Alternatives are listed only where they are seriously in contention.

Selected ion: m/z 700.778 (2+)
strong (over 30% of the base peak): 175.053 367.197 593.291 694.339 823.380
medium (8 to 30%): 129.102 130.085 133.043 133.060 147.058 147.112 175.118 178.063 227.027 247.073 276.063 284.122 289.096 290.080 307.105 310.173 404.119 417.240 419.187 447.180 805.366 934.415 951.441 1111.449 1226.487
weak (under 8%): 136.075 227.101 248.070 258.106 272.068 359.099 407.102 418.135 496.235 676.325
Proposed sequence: (carb)-MDC(cam)QETPEGYK
Probability: 85%
Modified residues: carbamylation on the N-terminus and carbamidomethylation on C3
Formula: C56H85N15O23S2
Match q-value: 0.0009
Taxon: Homo sapiens
Order not shown by the fragments: none
Identified fragments:
- 129.102: y1-H2O
- 130.085: y1-NH3
- 133.043: immonium C(cam)
- 136.075: immonium Y
- 147.058: a1
- 147.112: y1
- 175.053: b1
- 227.101: int. PE
- 248.070: int. DC(cam)-CO
- 258.106: int. QE
- 272.068: b2-H2O
- 276.063: int. DC(cam)
- 284.122: int. PEG
- 289.096: int. C(cam)Q
- 290.080: b2
- 310.173: y2
- 367.197: y3
- 418.135: int. C(cam)QE
- 496.235: y4
- 593.291: y5
- 676.325: y6-H2O
- 694.339: y6
- 805.366: y7-H2O
- 823.380: y7
- 934.415: y8-NH3
- 951.441: y8
- 1226.487: y10

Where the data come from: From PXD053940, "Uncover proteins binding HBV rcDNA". Species: Homo sapiens. Conditions of this sample: strain: HepG2-NTCP-K7; material: cell extract; time: 5 min; extract: streptavidin bead pull-down, urea elution. Digestion protease: trypsin. The instrument in this experiment was Orbitrap Exploris 480; ions were fragmented by HCD.